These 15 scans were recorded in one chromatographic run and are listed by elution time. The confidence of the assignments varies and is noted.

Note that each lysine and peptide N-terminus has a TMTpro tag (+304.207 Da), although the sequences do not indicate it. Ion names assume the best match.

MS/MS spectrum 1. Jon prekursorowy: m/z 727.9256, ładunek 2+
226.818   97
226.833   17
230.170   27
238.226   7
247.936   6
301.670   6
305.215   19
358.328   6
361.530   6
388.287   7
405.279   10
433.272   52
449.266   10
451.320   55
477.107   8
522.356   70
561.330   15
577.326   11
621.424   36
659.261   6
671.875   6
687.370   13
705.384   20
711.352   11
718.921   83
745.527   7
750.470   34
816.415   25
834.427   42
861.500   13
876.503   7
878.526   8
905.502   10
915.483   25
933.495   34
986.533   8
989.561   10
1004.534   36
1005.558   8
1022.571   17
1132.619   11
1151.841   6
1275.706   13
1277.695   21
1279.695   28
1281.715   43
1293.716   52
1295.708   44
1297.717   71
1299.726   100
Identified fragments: 718.921 (p-H2O^2), 522.356 (y2), 451.320 (y1), 834.427 (b5), 621.424 (y3), 1004.534 (b7), 933.495 (b6), 750.470 (y4), 816.415 (b5-H2O), 915.483 (b6-H2O), 705.384 (b4), 305.215 (tag ion), 687.370 (b4-H2O), 861.500 (y5-NH3), 577.326 (b3), 905.502 (a6), 878.526 (y5)
Proposed sequence: SNAQEVAK
Chance of being right: 0.35
Alternatives: SNAQEAVK 0.15
The order of two neighbouring residues is in doubt.

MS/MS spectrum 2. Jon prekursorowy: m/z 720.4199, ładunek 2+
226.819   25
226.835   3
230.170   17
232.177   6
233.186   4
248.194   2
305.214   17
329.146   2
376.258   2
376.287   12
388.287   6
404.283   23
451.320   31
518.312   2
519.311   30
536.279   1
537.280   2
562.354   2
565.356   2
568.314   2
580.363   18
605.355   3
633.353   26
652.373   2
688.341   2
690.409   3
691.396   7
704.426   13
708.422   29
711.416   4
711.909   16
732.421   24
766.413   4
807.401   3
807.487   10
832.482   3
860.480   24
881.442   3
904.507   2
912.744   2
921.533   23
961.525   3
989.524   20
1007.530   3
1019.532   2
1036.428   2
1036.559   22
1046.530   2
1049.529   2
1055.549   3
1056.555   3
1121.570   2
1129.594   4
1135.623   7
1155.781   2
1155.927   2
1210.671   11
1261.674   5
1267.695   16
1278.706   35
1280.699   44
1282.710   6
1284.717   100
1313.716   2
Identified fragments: 451.320 (y1), 519.311 (b2), 708.422 (y3), 633.353 (b3), 732.421 (b4), 860.480 (b5), 404.283 (b1), 921.533 (y5), 1036.559 (y6), 989.524 (b6), 580.363 (y2), 305.214 (tag ion), 711.909 (p-NH3^2), 704.426 (a4), 376.287 (a1), 807.487 (y4), 691.396 (y3-NH3), 711.416 (p-H2O^2), 832.482 (a5), 690.409 (y3-H2O), 961.525 (a6), 605.355 (a3), 562.354 (y2-H2O), 904.507 (y5-NH3), 329.146 (internal-DNV), 1019.532 (y6-NH3)
Proposed sequence: VDNVQEK
Chance of being right: 0.99

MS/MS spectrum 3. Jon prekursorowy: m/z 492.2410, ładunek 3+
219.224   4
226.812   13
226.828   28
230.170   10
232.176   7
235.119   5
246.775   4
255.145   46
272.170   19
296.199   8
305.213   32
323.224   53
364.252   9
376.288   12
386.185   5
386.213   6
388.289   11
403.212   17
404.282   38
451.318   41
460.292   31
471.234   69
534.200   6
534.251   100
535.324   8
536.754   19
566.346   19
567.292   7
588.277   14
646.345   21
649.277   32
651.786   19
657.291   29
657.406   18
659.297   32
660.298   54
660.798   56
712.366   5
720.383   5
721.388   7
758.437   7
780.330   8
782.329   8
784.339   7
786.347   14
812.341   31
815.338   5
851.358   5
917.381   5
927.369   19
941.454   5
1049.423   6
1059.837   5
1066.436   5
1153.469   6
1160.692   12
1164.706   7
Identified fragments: 534.251 (y4), 471.234 (b5^2), 255.145 (y2-NH3), 305.213 (tag ion), 649.277 (y5), 812.341 (y6), 646.345 (b3-NH3), 536.754 (b6^2), 272.170 (y2), 927.369 (y7), 403.212 (y3), 364.252 (a1), 941.454 (b5), 1066.436 (y8-NH3), 386.185 (y3-NH3)
Proposed sequence: SRDYDMMPR
Chance of being right: 0.98

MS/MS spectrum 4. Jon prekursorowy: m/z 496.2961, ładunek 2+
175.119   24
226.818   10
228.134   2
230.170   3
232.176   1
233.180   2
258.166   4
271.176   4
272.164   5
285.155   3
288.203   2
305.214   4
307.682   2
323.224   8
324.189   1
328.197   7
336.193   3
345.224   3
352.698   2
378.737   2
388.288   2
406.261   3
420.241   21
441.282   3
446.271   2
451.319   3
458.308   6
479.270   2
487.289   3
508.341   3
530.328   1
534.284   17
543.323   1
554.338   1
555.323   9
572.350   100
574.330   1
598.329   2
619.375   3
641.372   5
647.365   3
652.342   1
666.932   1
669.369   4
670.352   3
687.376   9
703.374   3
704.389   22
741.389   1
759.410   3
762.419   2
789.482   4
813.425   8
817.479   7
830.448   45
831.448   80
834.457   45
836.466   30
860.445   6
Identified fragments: no assignments
Proposed sequence: unknown

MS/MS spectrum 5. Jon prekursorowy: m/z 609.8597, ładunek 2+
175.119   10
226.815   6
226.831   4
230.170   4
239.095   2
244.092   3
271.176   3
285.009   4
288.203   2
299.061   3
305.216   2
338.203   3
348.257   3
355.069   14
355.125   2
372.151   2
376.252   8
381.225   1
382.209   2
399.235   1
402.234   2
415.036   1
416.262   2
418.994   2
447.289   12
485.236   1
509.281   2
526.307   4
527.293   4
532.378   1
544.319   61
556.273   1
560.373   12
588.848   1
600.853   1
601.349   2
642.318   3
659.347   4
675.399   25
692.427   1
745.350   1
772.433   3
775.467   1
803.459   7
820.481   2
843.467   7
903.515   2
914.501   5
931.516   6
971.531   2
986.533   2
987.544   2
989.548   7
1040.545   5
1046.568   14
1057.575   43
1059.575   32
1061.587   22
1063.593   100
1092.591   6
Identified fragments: 544.319 (y4), 675.399 (b4), 447.289 (b2), 560.373 (b3), 175.119 (y1), 376.252 (b1), 803.459 (b5), 843.467 (y7), 931.516 (b6), 526.307 (y4-H2O), 659.347 (y5), 527.293 (y4-NH3), 271.176 (y2-NH3), 348.257 (a1), 642.318 (y5-NH3), 772.433 (y6), 288.203 (y2), 601.349 (p-NH3^2), 305.216 (tag ion), 372.151 (internal-DQQ), 416.262 (y3), 532.378 (a3), 399.235 (y3-NH3), 485.236 (internal-IDQQ), 600.853 (p-H2O^2), 775.467 (a5)
Proposed sequence: AAIDQQLR
Chance of being right: 0.99

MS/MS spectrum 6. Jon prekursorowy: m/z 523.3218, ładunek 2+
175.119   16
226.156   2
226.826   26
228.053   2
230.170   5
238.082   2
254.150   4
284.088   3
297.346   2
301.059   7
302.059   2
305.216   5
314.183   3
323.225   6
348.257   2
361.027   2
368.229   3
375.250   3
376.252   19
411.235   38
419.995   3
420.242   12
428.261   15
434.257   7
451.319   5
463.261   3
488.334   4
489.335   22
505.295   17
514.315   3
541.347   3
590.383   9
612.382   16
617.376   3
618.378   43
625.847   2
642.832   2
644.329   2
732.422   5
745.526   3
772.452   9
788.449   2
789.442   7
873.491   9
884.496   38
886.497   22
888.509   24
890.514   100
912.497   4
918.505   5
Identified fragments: 618.378 (b3), 411.235 (y4-NH3), 505.295 (b2), 175.119 (y1), 612.382 (y6), 428.261 (y4), 772.452 (b5), 590.383 (a3), 434.257 (b1), 305.216 (tag ion), 254.150 (internal-PGV), 314.183 (y3-NH3), 541.347 (y5), 514.315 (p-H2O^2)
Proposed sequence: EAIPGVR
Chance of being right: 0.70

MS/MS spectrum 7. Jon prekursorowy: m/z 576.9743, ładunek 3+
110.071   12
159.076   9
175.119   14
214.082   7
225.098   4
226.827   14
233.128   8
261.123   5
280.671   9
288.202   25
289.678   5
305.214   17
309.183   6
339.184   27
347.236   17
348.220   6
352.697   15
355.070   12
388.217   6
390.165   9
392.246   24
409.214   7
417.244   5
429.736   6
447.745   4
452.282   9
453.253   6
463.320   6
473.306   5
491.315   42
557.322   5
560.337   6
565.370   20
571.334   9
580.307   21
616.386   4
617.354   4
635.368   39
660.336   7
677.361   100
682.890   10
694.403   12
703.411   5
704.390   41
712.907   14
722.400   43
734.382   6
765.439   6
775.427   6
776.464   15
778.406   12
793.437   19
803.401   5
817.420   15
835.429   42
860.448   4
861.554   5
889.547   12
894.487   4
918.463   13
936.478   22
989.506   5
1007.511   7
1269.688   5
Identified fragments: 677.361 (y5), 722.400 (b5), 835.429 (y7), 491.315 (b2), 704.390 (b5-H2O), 635.368 (b4), 339.184 (y5^2), 288.202 (y2), 392.246 (b1), 936.478 (y8), 580.307 (y4), 793.437 (b6), 305.214 (tag ion), 817.420 (y7-H2O), 175.119 (y1), 918.463 (y8-H2O), 778.406 (y6), 694.403 (a5), 390.165 (internal-PYE), 159.076 (internal-SA), 233.128 (internal-PY-CO), 660.336 (y5-NH3), 1007.511 (y9), 409.214 (y7-H2O^2), 765.439 (a6), 775.427 (b6-H2O), 560.337 (b3-H2O), 463.320 (a2), 473.306 (b2-H2O), 989.506 (y9-H2O), 417.244 (y3), 261.123 (internal-PY), 894.487 (b7), 617.354 (b4-H2O)
Proposed sequence: SVSGSATGTPYELR
Chance of being right: 0.99

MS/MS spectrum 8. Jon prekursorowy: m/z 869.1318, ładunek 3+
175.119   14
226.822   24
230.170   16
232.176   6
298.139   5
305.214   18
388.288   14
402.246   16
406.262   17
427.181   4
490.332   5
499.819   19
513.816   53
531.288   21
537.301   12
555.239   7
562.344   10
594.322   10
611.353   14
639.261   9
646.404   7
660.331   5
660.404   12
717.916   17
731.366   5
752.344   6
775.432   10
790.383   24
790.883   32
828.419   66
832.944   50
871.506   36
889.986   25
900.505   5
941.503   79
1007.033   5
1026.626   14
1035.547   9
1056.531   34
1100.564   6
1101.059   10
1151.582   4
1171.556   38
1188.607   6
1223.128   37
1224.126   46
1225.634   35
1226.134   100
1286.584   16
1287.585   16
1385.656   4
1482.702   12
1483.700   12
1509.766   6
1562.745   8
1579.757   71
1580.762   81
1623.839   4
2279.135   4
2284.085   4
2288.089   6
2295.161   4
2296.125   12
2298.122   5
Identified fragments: 1580.762 (y14 M+1), 941.503 (y8), 1579.757 (y14), 828.419 (y7), 513.816 (b4^2), 832.944 (b10^2), 1171.556 (y10), 1056.531 (y9), 790.883 (y14^2 M+1), 790.383 (y14^2), 531.288 (y4), 305.214 (tag ion), 406.262 (b1), 717.916 (b8^2), 1287.585 (y11 M+1), 402.246 (y3), 1286.584 (y11), 1026.626 (b4), 175.119 (y1), 1483.700 (y13 M+1), 537.301 (b2), 1482.702 (y13), 660.404 (b7^2), 594.322 (b3), 1101.059 (y17^2 M+1), 775.432 (b9^2), 562.344 (b5^2), 639.261 (internal-PPVDDD), 1562.745 (y14-NH3), 555.239 (internal-PAEEQ), 1100.564 (y17^2), 490.332 (internal-GK), 298.139 (internal-PAE), 731.366 (y6), 660.331 (y5), 1385.656 (y12), 427.181 (internal-PVDD)
Proposed sequence: TMGKPPVDDDIPAEEQVR
Chance of being right: 0.99

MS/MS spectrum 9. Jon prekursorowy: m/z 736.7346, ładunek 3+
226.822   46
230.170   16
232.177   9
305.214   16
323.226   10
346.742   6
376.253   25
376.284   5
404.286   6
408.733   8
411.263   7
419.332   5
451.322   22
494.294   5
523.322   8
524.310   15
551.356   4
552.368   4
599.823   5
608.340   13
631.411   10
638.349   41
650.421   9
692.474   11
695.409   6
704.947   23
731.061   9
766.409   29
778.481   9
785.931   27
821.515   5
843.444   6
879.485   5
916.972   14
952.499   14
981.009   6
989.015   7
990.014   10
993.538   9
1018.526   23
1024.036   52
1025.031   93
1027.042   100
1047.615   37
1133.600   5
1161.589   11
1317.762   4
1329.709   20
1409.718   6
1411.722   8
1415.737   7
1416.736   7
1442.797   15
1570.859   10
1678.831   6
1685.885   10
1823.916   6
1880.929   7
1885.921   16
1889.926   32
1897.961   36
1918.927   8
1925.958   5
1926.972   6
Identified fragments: no assignments
Proposed sequence: no reliable match

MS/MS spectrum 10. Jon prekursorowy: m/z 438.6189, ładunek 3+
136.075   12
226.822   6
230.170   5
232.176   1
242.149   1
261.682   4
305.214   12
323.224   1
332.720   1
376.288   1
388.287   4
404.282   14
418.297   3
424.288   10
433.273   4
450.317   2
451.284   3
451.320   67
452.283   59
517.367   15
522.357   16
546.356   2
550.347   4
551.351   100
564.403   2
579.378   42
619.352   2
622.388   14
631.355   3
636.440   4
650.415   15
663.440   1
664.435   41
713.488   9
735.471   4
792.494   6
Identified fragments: 551.351 (b2), 451.320 (y1), 452.283 (b1), 579.378 (y3), 664.435 (b3), 522.357 (y2), 650.415 (y4), 305.214 (tag ion), 424.288 (a1), 792.494 (b5), 261.682 (y2^2), 735.471 (b4), 636.440 (a3), 242.149 (internal-LAG)
Proposed sequence: FVLAGAK
Chance of being right: 0.90

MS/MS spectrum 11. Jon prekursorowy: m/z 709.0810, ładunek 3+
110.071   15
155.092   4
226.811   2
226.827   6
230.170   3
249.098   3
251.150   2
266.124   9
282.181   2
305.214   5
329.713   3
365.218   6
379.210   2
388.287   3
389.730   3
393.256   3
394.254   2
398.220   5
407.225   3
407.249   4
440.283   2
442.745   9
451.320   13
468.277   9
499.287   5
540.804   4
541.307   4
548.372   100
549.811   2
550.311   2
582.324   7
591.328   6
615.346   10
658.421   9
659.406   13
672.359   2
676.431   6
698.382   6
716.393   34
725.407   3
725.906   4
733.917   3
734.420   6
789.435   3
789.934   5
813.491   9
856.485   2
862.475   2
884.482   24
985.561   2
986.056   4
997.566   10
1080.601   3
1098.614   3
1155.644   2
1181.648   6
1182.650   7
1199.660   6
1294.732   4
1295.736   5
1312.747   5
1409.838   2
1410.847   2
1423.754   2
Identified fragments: 548.372 (y2), 716.393 (b3), 884.482 (b5), 110.071 (immonium H), 659.406 (y3-NH3), 451.320 (y1), 615.346 (b2), 997.566 (b6), 468.277 (b1), 266.124 (internal-HQ), 658.421 (y3-H2O), 813.491 (y4), 1182.650 (b8-H2O M+1), 1181.648 (b8-H2O), 698.382 (b3-H2O), 676.431 (y3), 1199.660 (b8), 1295.736 (b9-H2O M+1), 1312.747 (b9), 789.934 (b11^2 M+1), 305.214 (tag ion), 725.906 (b10^2 M+1), 1294.732 (b9-H2O), 407.249 (y4^2), 789.435 (b11^2), 1098.614 (b7), 725.407 (b10^2), 1080.601 (b7-H2O), 379.210 (internal-IHQ), 440.283 (a1), 1410.847 (y10 M+1), 282.181 (internal-PAL), 1409.838 (y10), 251.150 (internal-IH), 856.485 (a5)
Proposed sequence: YFTPALTTIHQPK
Chance of being right: 0.99

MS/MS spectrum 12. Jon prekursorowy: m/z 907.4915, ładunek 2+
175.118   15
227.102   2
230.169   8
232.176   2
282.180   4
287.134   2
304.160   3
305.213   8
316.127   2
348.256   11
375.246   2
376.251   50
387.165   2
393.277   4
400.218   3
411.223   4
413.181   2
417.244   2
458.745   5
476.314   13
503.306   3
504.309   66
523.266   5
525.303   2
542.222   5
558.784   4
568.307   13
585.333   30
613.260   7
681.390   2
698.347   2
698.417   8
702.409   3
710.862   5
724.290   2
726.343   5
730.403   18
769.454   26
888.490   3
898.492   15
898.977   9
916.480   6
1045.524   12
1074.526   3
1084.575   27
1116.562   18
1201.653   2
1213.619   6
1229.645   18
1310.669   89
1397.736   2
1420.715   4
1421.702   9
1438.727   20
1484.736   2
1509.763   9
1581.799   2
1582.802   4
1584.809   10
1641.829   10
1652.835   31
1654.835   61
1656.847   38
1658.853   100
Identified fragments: 1310.669 (y11), 504.309 (b2), 376.251 (b1), 585.333 (y5), 1084.575 (y9), 769.454 (y7), 1438.727 (y12), 730.403 (b4), 1229.645 (b8), 1116.562 (b7), 175.118 (y1), 898.492 (y8), 568.307 (y5-NH3), 476.314 (a2), 1045.524 (b6), 348.256 (a1), 1421.702 (y12-NH3), 898.977 (p-NH3^2), 305.213 (tag ion), 698.417 (y6), 613.260 (internal-PEWEA), 1213.619 (y10), 916.480 (b5), 710.862 (y12-H2O^2), 726.343 (internal-PEWEAL), 542.222 (internal-PEWE), 1420.715 (y12-H2O), 282.180 (internal-ALP), 411.223 (internal-EALP), 304.160 (y2), 888.490 (a5), 702.409 (a4), 400.218 (y3-NH3), 413.181 (internal-PEW), 387.165 (internal-WEA), 417.244 (y3), 681.390 (y6-NH3), 316.127 (internal-EW), 1201.653 (a8), 287.134 (y2-NH3), 1397.736 (b10), 227.102 (internal-PE)
Proposed sequence: AQPEWEALPAIER
Chance of being right: 0.99

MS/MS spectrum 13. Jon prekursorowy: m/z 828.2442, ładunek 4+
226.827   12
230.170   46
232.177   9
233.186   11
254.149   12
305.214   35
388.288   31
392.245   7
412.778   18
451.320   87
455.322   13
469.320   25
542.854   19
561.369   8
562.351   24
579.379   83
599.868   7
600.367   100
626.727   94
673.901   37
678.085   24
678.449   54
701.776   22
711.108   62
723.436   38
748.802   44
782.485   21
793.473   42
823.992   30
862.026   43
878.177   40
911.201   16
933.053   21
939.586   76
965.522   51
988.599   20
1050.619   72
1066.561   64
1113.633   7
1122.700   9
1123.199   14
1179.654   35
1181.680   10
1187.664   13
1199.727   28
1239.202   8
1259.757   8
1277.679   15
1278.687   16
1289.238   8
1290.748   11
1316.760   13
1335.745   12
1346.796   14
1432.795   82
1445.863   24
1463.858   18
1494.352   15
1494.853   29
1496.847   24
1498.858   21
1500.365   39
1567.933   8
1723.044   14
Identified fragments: 600.367 (b5^2), 626.727 (b8^3), 451.320 (y1), 579.379 (y2), 1432.795 (y11), 939.586 (b8^2), 1066.561 (y7), 711.108 (b11^3), 678.449 (y3), 965.522 (y6), 748.802 (b12^3), 793.473 (y4), 878.177 (b16^3), 723.436 (b7^2), 673.901 (b6^2), 305.214 (tag ion), 1179.654 (y8), 823.992 (p-NH3^4), 1199.727 (b5), 469.320 (b3^2), 1445.863 (b7), 562.351 (y2-NH3), 678.085 (b10^3), 933.053 (y12^2), 782.485 (b13^3), 542.854 (b4^2), 412.778 (b2^2), 911.201 (b17^3), 1346.796 (b6), 1123.199 (b12^2 M+1), 1316.760 (b16^2), 254.149 (internal-PGV), 1335.745 (y10), 1122.700 (b12^2), 561.369 (y2-H2O), 392.245 (b1), 1113.633 (y15^2)
Proposed sequence: SKIFDFVKPGVITGDDVQK
Chance of being right: 0.99

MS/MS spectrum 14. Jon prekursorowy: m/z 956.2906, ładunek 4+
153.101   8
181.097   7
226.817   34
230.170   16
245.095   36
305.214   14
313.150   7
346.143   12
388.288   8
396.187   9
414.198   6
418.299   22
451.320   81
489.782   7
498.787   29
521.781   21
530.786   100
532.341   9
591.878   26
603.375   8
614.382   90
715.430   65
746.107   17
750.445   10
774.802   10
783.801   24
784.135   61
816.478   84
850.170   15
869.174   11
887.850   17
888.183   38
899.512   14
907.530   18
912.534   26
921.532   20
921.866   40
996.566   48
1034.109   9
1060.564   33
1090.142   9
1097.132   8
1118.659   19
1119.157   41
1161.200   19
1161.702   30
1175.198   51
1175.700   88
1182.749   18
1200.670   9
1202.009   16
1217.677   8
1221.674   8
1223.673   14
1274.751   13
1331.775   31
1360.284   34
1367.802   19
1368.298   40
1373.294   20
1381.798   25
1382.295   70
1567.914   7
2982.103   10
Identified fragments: 530.786 (y6^2), 614.382 (y2), 1175.700 (b16^2 M+1), 816.478 (y4), 451.320 (y1), 1382.295 (b21^2 M+1), 715.430 (y3), 784.135 (b16^3 M+1), 1175.198 (b16^2), 996.566 (y6-CH4SO), 1119.157 (b15^2 M+1), 921.866 (b21^3 M+1), 888.183 (b20^3 M+1), 245.095 (internal-PM[Oxidation]), 1060.564 (y6), 498.787 (y6-CH4SO^2), 591.878 (b5^2), 1381.798 (b21^2), 783.801 (b16^3), 418.299 (b1), 521.781 (y6-H2O^2), 921.532 (b21^3), 1118.659 (b15^2), 1182.749 (b5), 746.107 (b15^3), 887.850 (b20^3), 305.214 (tag ion), 899.512 (y5-CH4SO), 346.143 (internal-TPM[Oxidation]), 750.445 (b4), 532.341 (b2), 1090.142 (b14^2), 603.375 (b3), 313.150 (internal-PTGG), 414.198 (internal-PTGGT)
Proposed sequence: INAFKPTADRPFVLGLPTGGTPM[Oxidation]TTYK
Chance of being right: 0.99

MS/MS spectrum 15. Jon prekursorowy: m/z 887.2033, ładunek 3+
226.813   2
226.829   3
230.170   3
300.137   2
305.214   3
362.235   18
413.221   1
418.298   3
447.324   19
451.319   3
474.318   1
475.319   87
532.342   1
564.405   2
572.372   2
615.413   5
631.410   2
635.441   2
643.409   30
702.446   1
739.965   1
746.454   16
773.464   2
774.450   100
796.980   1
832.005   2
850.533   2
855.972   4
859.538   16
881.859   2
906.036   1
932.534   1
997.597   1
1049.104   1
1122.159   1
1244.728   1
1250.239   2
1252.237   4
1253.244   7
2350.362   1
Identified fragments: 451.319 (y1), 305.214 (tag ion), 418.298 (b1), 564.405 (y2), 635.441 (y3), 832.005 (b10^2), 850.533 (y5), 631.410 (b3), 997.597 (y6), 532.342 (b2), 702.446 (b4), 932.534 (b6)
Proposed sequence: INVATELKNAFSQALK
Chance of being right: 0.90

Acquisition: The protein sample was treated with trypsin for digestion. Mass spectrometer used: Orbitrap Fusion Lumos.